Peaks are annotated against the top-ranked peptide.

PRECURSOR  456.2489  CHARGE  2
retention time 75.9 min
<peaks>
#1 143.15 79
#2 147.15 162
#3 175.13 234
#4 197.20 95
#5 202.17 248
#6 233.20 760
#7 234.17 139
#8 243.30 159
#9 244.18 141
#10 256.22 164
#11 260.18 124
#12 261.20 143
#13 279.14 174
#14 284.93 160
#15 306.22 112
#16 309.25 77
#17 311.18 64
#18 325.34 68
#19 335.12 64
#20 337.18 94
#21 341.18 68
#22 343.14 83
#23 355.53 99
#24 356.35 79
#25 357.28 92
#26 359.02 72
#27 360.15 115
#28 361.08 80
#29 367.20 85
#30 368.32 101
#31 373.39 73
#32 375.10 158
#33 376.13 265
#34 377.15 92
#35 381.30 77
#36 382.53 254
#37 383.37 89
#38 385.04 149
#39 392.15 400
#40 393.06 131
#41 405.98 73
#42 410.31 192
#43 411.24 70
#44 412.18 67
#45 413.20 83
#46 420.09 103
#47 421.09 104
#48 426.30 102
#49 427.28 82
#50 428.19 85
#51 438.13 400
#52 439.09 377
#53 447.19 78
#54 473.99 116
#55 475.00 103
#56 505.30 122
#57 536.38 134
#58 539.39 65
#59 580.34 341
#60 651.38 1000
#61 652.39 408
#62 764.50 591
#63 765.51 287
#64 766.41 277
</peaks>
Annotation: y5 651.38, a2 233.20, y6 764.50, b3 376.13, y1 147.15, b2 261.20, y4 536.38, y2 260.18, b3 isotope 377.15, precursor-H2O^2 447.19, y3 373.39, b4 539.39
Best candidate: FLDM[+31.9898]LIK (highly likely, 90%)
Modified residues: dioxidation on M4
Chemical formula: C42H70N8O12S
Bond coverage: 6 of 6
Observed mass: 910.483 Da
Order not fixed by the main ion series: none

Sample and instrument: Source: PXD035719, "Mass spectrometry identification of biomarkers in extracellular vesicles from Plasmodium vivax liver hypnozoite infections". Plasma-derived extracellular vesicles from P. vivax-infected liver-chimeric FRG huHep mice were profiled by proteomics. Mice were uninfected, infected by mosquito bite or intravenous sporozoites, and some were treated with MMV048, tafenoquine or DMSO to enrich latent hypnozoites. The aim is to find parasite proteins in EVs as hypnozoite biomarkers. enzyme=trypsin. MS instrument: Orbitrap Fusion Lumos | fragmentation: HCD. The fragment scans are low resolution (about ±0.5 m/z).